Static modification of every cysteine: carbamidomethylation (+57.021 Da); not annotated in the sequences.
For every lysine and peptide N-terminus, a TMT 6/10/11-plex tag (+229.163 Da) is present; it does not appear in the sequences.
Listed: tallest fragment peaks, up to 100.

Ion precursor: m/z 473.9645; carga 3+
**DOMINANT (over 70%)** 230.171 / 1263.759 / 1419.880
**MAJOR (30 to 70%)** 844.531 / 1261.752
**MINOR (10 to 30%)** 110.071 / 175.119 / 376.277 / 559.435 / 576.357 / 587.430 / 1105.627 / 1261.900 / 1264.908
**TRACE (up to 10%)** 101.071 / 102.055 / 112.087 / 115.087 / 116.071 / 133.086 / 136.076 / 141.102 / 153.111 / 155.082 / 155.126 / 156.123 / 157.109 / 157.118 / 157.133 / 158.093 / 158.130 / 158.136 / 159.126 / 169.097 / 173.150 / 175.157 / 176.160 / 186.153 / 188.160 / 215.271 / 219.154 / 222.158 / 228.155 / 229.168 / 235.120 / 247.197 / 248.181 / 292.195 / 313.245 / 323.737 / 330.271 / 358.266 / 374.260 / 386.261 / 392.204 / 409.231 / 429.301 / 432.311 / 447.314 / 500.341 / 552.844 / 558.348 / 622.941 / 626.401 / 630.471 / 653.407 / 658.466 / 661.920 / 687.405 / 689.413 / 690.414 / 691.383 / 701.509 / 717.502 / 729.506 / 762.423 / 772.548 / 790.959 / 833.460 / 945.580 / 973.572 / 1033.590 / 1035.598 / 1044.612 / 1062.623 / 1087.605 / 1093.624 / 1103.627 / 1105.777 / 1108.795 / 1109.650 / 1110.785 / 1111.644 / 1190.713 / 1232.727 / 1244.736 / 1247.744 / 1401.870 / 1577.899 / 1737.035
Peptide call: KAADEAK 99%
Modifications: only the fixed ones
Mass error: +1.1 ppm
From protein: ATP-dependent RNA helicase DHX15 (DHX15, O43143)
Position in protein: 608-614
Protein's organism: Homo sapiens
Ions assigned: [(376.277, "y1"), (447.314, "y2"), (576.357, "y3"), (691.383, "y4"), (762.423, "y5"), (833.460, "y6"), (587.430, "b1"), (658.466, "b2"), (729.506, "b3"), (844.531, "b4"), (973.572, "b5"), (1044.612, "b6"), (358.266, "y1-H2O"), (429.301, "y2-H2O"), (558.348, "y3-H2O"), (559.435, "a1"), (630.471, "a2"), (701.509, "a3"), (945.580, "a5"), (1419.880, "p"), (102.055, "immonium E"), (230.171, "cleaved tag")]

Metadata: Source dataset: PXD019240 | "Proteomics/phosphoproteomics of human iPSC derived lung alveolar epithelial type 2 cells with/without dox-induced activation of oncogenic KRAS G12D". The biological source of the sample is Homo sapiens. Conditions of this sample: strain: iPSC line with NKX2-1 GFP and SFTPC tdTomato reporters; material: iPSC-derived alveolar epithelial type 2 cells; genotype: doxycycline-inducible KRAS G12D in AAVS1; extract: whole proteome; tmt mix: doxycycline vs vehicle. Digestion enzyme: trypsin. What were the spectra measured on? Q Exactive HF-X. Fragments with a clear isotope pattern were recalculated as singly charged ions.